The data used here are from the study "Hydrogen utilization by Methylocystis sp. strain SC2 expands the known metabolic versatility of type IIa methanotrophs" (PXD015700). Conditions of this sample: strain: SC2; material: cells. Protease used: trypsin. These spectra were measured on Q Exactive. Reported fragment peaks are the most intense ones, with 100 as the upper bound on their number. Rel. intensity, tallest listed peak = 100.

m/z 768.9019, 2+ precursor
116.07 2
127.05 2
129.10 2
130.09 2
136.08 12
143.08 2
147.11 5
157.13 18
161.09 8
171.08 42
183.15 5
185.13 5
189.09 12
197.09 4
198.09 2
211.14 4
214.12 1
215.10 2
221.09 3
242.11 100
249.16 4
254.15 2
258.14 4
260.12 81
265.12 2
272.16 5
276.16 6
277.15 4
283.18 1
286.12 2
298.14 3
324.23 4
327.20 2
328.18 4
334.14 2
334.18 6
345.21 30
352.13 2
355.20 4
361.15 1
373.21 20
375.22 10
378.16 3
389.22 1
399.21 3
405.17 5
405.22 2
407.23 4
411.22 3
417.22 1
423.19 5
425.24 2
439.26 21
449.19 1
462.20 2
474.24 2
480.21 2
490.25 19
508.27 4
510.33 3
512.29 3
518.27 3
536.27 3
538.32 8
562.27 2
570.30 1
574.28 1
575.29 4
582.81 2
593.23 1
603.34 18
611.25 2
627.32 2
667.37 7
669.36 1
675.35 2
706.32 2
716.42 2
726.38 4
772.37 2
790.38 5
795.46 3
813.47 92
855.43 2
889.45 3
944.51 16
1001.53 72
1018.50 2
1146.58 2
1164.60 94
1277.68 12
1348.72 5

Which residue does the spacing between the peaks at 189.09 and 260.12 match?
Observed 71.03, residue mass 71.04, matched to alanine (A).

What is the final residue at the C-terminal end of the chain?
Residue: lysine (K).

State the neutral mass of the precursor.
In daltons, 1535.789, from (m/z − 1.00728) × 2.

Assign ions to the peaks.
242.11 [b3-H2O] | 1164.60 [y10] | 813.47 [y7] | 260.12 [b3] | 1001.53 [y9] | 171.08 [b2-H2O] | 345.21 [a4] | 439.26 [internal PILD] | 373.21 [b4] | 490.25 [y4] | 603.34 [y5] | 157.13 [internal AI-CO] | 944.51 [y8] | 189.09 [b2] | 136.08 [imm. Y] | 1277.68 [y11] | 375.22 [y3] | 161.09 [a2] | 538.32 [internal PILDV] | 667.37 [internal PILDVE] | 334.18 [internal IYG] | 276.16 [y2] | 1348.72 [y12] | 183.15 [internal PI-CO] | 272.16 [internal SAI] | 185.13 [internal AI] | 147.11 [y1] | 249.16 [internal IY-CO] | 324.23 [internal PIL] | 211.14 [internal PI] | 258.14 [y2-H2O] | 508.27 [a5] | 277.15 [internal IY] | 355.20 [b4-H2O] | 328.18 [internal LDV] | 795.46 [y7-H2O] | 536.27 [b5] | 518.27 [b5-H2O] | 221.09 [internal YG] | 399.21 [internal GMPI] | 130.09 [y1-NH3] | 716.42 [y6] | 352.13 [internal YGM] | 286.12 [internal GMP] | 706.32 [b7-H2O] | 254.15 [internal SAI-H2O] | 582.81 [y10++] | 215.10 [internal DV] | 1146.58 [y10-H2O] | 129.10 [y1-H2O] | 574.28 [y10-NH3++] | 449.19 [internal YGMP]

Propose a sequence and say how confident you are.
TSAIYGMPILDVEK (0.99)

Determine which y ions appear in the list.
y1, y2, y3, y4, y5, y6, y7, y8, y9, y10, y11 and y12.

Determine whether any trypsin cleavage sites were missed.
The peptide contains none.